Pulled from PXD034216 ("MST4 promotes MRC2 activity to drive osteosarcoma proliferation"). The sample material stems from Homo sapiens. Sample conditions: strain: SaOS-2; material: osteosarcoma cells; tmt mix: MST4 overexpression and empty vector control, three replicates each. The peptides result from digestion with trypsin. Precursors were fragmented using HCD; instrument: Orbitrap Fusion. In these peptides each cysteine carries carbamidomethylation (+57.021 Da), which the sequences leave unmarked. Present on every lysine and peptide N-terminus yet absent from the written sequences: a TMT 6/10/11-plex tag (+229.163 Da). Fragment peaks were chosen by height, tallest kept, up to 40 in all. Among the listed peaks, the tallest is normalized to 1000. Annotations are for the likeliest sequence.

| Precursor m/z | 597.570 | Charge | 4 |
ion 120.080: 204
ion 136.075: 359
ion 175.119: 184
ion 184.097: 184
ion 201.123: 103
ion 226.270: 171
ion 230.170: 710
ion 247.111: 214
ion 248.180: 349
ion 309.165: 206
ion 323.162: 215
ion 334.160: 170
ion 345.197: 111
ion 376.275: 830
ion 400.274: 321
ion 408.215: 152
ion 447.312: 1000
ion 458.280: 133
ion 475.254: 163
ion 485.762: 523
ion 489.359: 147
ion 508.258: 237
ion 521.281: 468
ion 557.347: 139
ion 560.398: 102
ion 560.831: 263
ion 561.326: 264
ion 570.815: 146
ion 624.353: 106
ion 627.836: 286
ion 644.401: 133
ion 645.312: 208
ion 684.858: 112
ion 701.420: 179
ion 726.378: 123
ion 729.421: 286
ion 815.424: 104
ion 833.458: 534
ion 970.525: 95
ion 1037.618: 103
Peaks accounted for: 376.275 is y1, 447.312 is y2, 560.398 is y3, 458.280 is b2, 557.347 is b3, 833.458 is b5, 970.525 is b6, 485.762 is b6 2+, 521.281 is b7 2+, 570.815 is b8 2+, 627.836 is b9 2+, 684.858 is b10 2+, 726.378 is b11-H2O 2+, 120.080 is imm. F, 230.170 is intact tag
Rank 1: VEVFEHAVNNTAGDDLAK
How sure: firm
Modified residues: only the fixed ones | Formula: C99[13C]8H169N25[15N]2O34 | Matched intensity: 52% | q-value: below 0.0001 | Source protein: Serine/threonine-protein kinase mTOR (MTOR, P42345) | Residues: 2284-2301